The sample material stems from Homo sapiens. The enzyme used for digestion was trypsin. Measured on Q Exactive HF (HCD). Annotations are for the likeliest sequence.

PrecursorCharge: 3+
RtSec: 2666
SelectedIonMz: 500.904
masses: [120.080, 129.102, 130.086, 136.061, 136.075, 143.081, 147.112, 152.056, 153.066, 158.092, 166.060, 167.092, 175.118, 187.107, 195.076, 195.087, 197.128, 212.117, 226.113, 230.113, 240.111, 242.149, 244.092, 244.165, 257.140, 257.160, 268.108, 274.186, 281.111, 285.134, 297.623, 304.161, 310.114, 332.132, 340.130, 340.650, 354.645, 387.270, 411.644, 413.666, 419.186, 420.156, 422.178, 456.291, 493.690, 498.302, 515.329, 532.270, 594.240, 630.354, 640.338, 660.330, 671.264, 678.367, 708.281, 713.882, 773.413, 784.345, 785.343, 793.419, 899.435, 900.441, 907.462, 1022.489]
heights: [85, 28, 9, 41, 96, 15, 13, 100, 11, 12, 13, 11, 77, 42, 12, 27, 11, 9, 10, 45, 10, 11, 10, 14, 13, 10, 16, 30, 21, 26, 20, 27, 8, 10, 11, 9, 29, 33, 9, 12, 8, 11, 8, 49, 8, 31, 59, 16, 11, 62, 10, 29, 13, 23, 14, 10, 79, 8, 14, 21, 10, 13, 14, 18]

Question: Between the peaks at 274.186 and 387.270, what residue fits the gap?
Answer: The residue matching the gap of 113.084 is leucine or isoleucine (L/I), residue mass 113.084.

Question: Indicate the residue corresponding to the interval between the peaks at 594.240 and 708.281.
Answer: Here the gap is 114.041, a match for asparagine (N) with its residue mass of 114.043.

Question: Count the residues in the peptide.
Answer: Residues: 12.

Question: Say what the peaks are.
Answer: 175.118 -> y1+ +R, 274.186 -> y2+ +V, 387.270 -> y3+ +L, 515.329 -> y4+ +Q, 630.354 -> y5+ +D, 793.419 -> y6+ +Y, 907.462 -> y7+ +N, 1022.489 -> y8+ +D, 285.134 -> b2+ +FH, 240.111 -> b4++ +GH, 594.240 -> b5+ +D, 297.623 -> b5++, 708.281 -> b6+ +N, 354.645 -> b6++, 493.690 -> b8++ +YD, 158.092 -> y1-NH3+, 257.160 -> y2-NH3+, 498.302 -> y4-NH3+, 257.140 -> a2+, 167.092 -> int(HG-CO), 195.087 -> int(HG), 242.149 -> int(QL), 244.092 -> int(DQ), 310.114 -> int(GHD), 120.080 -> F immonium, 136.075 -> Y immonium

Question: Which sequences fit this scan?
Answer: FHGHDNYDQLVR (99%)